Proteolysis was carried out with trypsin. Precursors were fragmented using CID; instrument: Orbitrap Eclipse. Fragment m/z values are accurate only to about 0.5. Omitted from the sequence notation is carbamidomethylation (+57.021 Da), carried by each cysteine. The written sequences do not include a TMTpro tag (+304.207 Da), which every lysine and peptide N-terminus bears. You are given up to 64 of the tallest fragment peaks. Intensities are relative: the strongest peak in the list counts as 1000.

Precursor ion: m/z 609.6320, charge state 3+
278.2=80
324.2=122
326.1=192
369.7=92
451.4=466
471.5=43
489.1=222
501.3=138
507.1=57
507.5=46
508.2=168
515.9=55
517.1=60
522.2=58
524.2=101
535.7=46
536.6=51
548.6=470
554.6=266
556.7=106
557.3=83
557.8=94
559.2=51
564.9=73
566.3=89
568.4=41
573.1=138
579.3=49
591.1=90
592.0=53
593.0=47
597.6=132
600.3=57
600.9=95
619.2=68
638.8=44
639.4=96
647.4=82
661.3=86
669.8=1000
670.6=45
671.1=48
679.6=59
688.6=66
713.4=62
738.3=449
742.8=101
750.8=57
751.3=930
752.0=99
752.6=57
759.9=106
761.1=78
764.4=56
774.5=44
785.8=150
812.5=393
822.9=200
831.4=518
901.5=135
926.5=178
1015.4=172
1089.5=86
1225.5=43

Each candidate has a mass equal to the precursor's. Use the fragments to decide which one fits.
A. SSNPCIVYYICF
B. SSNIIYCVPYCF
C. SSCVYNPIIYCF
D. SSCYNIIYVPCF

The peptide is SSCVYNPIIYCF (C). Tally of matched b and y ions: 3 for A, 3 for B, 10 for C and 3 for D.

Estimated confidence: 99%
Fragment ions: y2 at 326.1, a2 or b5++ at 451.4, y3 at 489.1, b6++ at 508.2, b7++ at 556.7, b3 at 639.4, b9++ at 669.8, b4 at 738.3, b10++ at 751.3, y6 at 812.5, b11++ at 831.4, b5 at 901.5, y7 at 926.5, b6 at 1015.4, y8 at 1089.5, b8 at 1225.5